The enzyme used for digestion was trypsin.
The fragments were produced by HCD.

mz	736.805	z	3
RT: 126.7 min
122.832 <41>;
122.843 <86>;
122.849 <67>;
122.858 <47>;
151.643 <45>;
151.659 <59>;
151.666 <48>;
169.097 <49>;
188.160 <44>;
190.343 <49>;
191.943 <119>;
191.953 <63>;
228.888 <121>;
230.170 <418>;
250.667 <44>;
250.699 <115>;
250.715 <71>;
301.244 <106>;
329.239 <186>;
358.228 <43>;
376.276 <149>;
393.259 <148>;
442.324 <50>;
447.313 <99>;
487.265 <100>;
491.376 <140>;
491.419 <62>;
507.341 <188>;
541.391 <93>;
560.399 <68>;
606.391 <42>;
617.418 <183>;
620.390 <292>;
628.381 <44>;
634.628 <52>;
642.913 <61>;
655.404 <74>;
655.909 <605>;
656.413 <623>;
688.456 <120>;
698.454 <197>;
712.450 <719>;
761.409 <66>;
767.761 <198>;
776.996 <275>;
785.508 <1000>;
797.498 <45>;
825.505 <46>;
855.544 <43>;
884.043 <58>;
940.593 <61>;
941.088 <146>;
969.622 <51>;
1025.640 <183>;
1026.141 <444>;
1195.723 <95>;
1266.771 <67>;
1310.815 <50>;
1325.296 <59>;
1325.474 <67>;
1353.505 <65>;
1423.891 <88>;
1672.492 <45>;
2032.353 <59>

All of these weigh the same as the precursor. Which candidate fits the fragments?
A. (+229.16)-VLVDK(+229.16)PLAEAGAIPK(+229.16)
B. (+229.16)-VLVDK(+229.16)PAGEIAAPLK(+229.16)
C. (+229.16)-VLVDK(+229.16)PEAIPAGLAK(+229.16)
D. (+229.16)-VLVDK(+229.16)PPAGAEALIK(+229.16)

The answer is (+229.16)-VLVDK(+229.16)PEAIPAGLAK(+229.16), option C. b and y ion matches: 14 for A, 10 for B, 22 for C and 10 for D.

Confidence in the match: very high
Matched peaks: y6 785.51, b9++ 712.45, b4 656.41, b8++ 655.91, tag ion 230.17, b7++ 620.39, y11++ 777.00, b5++ 507.34, b1 329.24, y4 617.42, y1 376.28, y6++ 393.26, y5 688.46, a1 301.24, y2 447.31, y10 1195.72, b3 541.39, b9 1423.89, y3 560.40, y14++ 940.59, y13++ 884.04, y8 969.62, b8 1310.82, b2 442.32, PA internal 169.10, y12-H2O++ 825.51